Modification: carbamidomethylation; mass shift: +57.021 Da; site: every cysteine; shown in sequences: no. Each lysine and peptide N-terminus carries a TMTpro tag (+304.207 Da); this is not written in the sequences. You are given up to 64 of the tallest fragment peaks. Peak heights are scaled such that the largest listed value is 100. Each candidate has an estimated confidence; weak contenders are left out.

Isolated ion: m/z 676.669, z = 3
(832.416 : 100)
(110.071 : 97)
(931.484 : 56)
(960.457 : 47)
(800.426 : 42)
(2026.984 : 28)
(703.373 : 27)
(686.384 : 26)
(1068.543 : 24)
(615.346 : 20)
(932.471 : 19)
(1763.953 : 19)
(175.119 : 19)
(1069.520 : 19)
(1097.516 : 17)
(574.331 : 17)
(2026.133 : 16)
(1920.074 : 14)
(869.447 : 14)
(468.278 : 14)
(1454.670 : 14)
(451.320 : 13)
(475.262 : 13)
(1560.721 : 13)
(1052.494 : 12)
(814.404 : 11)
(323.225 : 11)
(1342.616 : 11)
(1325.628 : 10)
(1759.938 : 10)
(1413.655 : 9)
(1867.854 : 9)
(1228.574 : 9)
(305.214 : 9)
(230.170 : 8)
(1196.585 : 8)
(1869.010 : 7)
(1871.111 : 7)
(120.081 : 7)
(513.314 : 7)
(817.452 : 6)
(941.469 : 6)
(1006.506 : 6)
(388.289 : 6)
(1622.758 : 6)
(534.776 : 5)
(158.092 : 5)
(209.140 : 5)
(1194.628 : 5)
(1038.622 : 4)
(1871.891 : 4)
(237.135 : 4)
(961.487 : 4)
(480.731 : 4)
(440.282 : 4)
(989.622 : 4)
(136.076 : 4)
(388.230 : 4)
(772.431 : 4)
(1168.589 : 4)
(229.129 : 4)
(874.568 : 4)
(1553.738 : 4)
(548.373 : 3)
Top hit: YFANCHVEEVSAAAR
Confidence: 99%
Molecular formula: C82[13C]7H135N23[15N]2O27S | Monoisotopic mass: 2026.9855 Da | Share of listed intensity explained: 73% | Backbone bonds with an ion: 12 of 14 | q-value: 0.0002 | Protein match: Dehydrogenase/reductase 13 (Dhrs13, A0ABK0LED0) | Residues: 281-295 | Species: Rattus norvegicus | Measured neutral mass: 2026.985 Da | Residues the ladder does not order: none
Labelled peaks:
imm H	110.07
imm F	120.08
imm Y	136.08
y1-NH3	158.09
y1	175.12
HV-CO internal	209.14
y2-NH3	229.13
HV internal	237.14
cleaved tag	305.21
y4	388.23
a1	440.28
b1	468.28
y5	475.26
y10²⁺	534.78
y6	574.33
b2	615.35
b3	686.38
y7	703.37
a4	772.43
b4	800.43
y8-H2O	814.40
y8	832.42
y9	931.48
b5	960.46
y10	1068.54
a6	1069.52
b6	1097.52
a7	1168.59
b7	1196.59
y11	1228.57
b8	1325.63
y12	1342.62
y13	1413.66
b9	1454.67
b10	1553.74
y14	1560.72
b11-H2O	1622.76

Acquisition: This one is from Rattus norvegicus. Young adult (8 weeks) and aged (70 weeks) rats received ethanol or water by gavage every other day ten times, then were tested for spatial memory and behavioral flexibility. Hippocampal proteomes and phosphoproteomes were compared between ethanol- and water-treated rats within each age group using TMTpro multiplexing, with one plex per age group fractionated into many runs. Recorded for this sample: material: hippocampus; time: young adult (8 weeks old at start); tmt mix: ethanol gavage and water gavage rats; fraction: 23. enzyme=trypsin. Measured on Q Exactive HF.